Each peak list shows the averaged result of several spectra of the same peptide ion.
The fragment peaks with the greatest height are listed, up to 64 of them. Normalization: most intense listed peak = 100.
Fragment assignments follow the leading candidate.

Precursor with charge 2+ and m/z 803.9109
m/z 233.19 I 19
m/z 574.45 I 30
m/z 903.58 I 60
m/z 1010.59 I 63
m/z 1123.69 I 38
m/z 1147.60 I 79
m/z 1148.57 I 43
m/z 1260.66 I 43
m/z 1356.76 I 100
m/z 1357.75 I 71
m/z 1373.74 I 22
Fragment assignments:
1356.76 → y12
1147.60 → b10
574.45 → b10++
1260.66 → b11
1373.74 → b12
233.19 → b2-H2O
1148.57 → b10 isotope
1357.75 → y12 isotope
Rank 1: LHSM(ox)LGVYDDILSK
Confidence: 0.90
Other possibilities: none in contention
PTMs: oxidation on M4 | Calculated monoisotopic mass: 1605.8072 Da | Bonds covered: 4 of 13 | Residues whose order the peaks leave open: L1-H2, S3-D10, S13-K14

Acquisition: The sample derives from Zea mays. Precursors were fragmented using HCD. Fragment masses are of low resolution, good to about 0.5 m/z.